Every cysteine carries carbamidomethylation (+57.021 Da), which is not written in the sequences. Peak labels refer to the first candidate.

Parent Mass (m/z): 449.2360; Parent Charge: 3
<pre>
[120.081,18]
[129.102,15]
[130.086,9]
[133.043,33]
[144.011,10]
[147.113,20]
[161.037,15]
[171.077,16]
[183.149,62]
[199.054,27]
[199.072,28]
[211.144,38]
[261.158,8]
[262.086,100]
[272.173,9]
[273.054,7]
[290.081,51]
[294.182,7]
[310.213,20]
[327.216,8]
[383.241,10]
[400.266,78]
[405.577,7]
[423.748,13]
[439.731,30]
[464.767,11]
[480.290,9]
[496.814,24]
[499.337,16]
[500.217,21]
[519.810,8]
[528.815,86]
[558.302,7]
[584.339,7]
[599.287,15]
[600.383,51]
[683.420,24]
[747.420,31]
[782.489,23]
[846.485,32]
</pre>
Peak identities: 147.113 y1 | 400.266 y3 | 499.337 y4 | 600.383 y5 | 747.420 y6 | 846.485 y7 | 423.748 y7^2 | 480.290 y8^2 | 528.815 y9^2 | 290.081 b2 | 500.217 b4 | 599.287 b5 | 129.102 y1-H2O | 130.086 y1-NH3 | 383.241 y3-NH3 | 683.420 y6-CH4SO | 782.489 y7-CH4SO | 496.814 y9-CH4SO^2 | 519.810 y9-H2O^2 | 133.043 a1 | 262.086 a2 | 183.149 int. PI-CO | 211.144 int. PI | 310.213 int. PIV
What it could be:
1) CEPIVM(ox)TVPRK (0.99)
PTMs: oxidation on M6
Monoisotopic mass: 1344.6894 Da
Precursor mass error: -2.4 ppm
Intensity explained: 79%
Species: Homo sapiens
Precursor neutral mass: 1344.686 Da
Residues the ladder does not order: C1-E2, P9-R10

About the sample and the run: Species of origin: Homo sapiens. The digesting enzyme was trypsin. Ion dissociation was performed by HCD.